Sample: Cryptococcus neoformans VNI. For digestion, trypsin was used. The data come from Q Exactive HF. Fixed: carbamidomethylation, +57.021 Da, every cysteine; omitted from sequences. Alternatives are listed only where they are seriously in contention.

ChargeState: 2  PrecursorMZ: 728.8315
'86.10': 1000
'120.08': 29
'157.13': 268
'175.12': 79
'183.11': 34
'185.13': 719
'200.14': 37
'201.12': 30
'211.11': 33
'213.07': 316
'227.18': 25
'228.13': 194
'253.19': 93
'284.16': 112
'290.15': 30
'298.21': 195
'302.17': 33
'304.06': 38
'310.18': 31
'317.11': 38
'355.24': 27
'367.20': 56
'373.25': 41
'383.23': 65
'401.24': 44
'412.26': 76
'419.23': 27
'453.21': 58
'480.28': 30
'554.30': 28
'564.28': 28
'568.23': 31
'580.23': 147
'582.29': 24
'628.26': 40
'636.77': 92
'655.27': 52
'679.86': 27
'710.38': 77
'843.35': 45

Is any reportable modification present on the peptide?
No reportable modification.

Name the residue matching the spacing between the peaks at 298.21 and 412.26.
A difference of 114.05 is observed; it matches asparagine (N), residue mass 114.04.

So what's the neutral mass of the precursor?
The calculation (m/z − 1.00728) × 2 returns 1455.648 Da.

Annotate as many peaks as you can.
imm. L/I = 86.10, a(2) = 157.13, y(1) = 175.12, b(2) = 185.13, internal IN-CO = 200.14, internal LI = 227.18, internal IN = 228.13, y(2) = 290.15, b(3) = 298.21, internal NDS = 317.11, b(4) = 412.26, y(3) = 453.21, y(4) = 568.23, y(10)²⁺ = 580.23, y(11)-NH3²⁺ = 628.26, y(11)²⁺ = 636.77, y(5) = 655.27, y(7) = 843.35

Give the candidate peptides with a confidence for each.
ALINDSSTSDYDR
Estimated confidence: high, 99%